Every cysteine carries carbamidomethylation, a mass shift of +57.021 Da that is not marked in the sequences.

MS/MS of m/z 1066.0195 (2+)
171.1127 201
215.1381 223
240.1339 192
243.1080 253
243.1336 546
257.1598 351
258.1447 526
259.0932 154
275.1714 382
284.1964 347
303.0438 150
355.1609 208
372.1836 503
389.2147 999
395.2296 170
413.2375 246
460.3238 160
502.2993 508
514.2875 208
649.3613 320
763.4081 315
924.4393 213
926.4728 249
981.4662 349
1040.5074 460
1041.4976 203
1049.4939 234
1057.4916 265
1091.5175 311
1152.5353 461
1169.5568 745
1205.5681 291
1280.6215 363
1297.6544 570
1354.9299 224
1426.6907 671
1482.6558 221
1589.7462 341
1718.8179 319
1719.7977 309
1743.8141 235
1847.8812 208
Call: GILEEYEKENYNFLNQK
Confidence in the match: 0.99
Other contenders: none
Monoisotopic mass: 2130.0269 Da
Precursor mass error: -1.2 ppm
Bond coverage: 14 of 16
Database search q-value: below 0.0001
Source protein: Regulator of G-protein signaling 9 (RGS9, O75916)
Protein positions: 134-150
Organism: Homo sapiens
Explained peaks:
171.1127 201 b_2
215.1381 223 LE-CO internal
240.1339 192 unknown
243.1080 253 NQ internal
243.1336 546 LE internal
257.1598 351 y_2-H2O
258.1447 526 y_2-NH3
259.0932 154 EE internal
275.1714 382 y_2
284.1964 347 b_3
303.0438 150 unknown
355.1609 208 unknown
372.1836 503 y_3-NH3
389.2147 999 y_3
395.2296 170 b_4-H2O
413.2375 246 b_4
460.3238 160 unknown
502.2993 508 y_4
514.2875 208 unknown
649.3613 320 y_5
763.4081 315 y_6
924.4393 213 y_14++
926.4728 249 y_7
981.4662 349 unknown
1040.5074 460 y_8
1041.4976 203 unknown
1049.4939 234 unknown
1057.4916 265 prec-NH3++
1091.5175 311 b_9
1152.5353 461 y_9-NH3
1169.5568 745 y_9
1205.5681 291 b_10
1280.6215 363 y_10-NH3
1297.6544 570 y_10
1354.9299 224 unknown
1426.6907 671 y_11
1482.6558 221 b_12
1589.7462 341 y_12
1718.8179 319 y_13
1719.7977 309 unknown
1743.8141 235 unknown
1847.8812 208 unknown

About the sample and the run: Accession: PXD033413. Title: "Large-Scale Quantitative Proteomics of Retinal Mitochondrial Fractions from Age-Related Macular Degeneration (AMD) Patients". The sample was taken from Homo sapiens. Experimental condition: material: retinal pigment epithelium, organelle-enriched fraction; clinical group: early AMD (Minnesota Grading System stage 2). Digestion: trypsin. Measured on Orbitrap Fusion Lumos.